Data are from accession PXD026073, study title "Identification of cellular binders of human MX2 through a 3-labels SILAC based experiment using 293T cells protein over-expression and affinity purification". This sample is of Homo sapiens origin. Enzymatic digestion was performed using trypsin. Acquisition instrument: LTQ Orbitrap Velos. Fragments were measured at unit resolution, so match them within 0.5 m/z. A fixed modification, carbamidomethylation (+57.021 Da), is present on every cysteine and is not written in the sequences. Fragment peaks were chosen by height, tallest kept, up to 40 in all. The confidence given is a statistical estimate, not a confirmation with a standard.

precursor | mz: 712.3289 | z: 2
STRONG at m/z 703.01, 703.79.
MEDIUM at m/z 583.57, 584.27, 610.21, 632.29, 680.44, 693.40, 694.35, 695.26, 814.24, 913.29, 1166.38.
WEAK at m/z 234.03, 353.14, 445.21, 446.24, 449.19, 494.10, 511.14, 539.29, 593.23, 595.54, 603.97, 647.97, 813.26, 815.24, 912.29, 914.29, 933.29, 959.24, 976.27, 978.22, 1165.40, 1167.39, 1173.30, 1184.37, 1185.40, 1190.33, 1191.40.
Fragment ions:
  234.03 y2 +SK
  814.24 y7
  913.29 y8 +V
  1166.38 y11 +PGV
  583.57 y11^2+
  632.29 y12^2+ +P
  511.14 b5
  610.21 b6 +V
  1190.33 b11
  494.10 b5-NH3
  1173.30 b11-NH3
  703.01 parent-H2O^2+
  815.24 y7 M+1
  914.29 y8 M+1
  1167.39 y11 M+1
  1191.40 b11 M+1
Proposed peptide: CPPGVVPACHN(+0.98)SK (low)
Observed mass: 1422.643 Da